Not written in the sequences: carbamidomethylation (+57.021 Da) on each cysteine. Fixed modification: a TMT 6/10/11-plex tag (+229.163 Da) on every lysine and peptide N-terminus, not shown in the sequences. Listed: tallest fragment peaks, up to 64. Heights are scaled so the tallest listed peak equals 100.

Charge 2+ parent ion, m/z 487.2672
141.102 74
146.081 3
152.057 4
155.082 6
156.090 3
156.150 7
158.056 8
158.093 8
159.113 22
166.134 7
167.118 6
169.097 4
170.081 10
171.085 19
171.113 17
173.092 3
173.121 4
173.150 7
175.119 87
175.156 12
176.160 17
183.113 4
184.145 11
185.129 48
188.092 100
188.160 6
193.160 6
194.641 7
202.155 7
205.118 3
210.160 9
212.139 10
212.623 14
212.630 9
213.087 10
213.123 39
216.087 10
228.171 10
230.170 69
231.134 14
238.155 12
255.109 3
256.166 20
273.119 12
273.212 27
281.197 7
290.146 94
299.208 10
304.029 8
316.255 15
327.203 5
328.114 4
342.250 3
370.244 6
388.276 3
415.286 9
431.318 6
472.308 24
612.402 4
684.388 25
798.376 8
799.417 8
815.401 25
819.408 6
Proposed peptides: unidentified

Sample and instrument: organism=Mus musculus. Conditions of this sample: material: liver. For digestion, trypsin was used. Instrument for these spectra: Q Exactive HF.